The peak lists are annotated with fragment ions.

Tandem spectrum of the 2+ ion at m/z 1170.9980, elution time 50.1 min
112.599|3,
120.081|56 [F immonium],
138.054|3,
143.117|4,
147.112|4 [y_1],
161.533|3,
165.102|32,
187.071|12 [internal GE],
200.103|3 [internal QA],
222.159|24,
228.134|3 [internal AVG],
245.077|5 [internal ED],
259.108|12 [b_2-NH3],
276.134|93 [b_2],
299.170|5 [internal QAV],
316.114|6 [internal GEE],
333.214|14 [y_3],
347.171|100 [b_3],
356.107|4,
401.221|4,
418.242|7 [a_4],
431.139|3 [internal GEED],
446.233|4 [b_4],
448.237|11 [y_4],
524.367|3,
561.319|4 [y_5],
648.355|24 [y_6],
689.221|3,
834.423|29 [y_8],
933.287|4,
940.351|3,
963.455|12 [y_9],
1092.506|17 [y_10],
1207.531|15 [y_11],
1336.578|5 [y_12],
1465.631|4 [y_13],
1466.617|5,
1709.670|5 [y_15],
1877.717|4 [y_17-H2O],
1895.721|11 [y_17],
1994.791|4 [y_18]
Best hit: FQAVGEEDEEDEEGESLDSVK (0.99)
Elemental formula: C96H145N23O45
Mass error: +2.1 ppm
Backbone bonds with an ion: 15 of 20
Protein: Protein FAM167B (FAM167B, Q9BTA0)
Protein positions: 8-28
Taxon: Homo sapiens

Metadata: Organism: Homo sapiens. The sample: material: kidney tissue; method: LC-MS/MS, Q Exactive HF. Digestion of the proteins employed trypsin. Ion dissociation was performed by HCD.